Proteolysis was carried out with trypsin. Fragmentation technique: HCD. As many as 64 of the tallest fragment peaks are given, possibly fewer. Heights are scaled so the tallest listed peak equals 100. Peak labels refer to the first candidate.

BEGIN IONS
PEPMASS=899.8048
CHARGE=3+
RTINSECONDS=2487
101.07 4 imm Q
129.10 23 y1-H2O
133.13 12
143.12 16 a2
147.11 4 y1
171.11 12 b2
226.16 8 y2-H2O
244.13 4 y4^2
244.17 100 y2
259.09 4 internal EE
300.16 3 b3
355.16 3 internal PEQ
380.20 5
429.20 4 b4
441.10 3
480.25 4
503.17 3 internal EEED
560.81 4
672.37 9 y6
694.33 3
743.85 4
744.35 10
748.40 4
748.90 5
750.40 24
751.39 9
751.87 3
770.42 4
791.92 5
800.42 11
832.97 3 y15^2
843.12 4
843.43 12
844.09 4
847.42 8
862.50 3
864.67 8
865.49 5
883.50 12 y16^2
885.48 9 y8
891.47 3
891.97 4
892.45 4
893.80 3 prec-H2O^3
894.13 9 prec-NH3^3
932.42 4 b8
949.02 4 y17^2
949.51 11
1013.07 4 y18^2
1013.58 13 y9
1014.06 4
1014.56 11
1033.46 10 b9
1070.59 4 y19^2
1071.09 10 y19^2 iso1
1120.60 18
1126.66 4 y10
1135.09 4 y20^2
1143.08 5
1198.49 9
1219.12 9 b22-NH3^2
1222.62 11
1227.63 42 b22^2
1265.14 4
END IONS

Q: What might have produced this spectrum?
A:
- AVEEEDKMTPEQLAIKNVGKQDPK - very high, 99%

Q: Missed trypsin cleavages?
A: Missed after K7, K16 and K20; count 3.

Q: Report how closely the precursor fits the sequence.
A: Since the calculated m/z is 899.7970, the error works out to +8.7 ppm.

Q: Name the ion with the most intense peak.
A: That's y2 at m/z 244.17, in other words the last 2 residues (PK), charge 1+.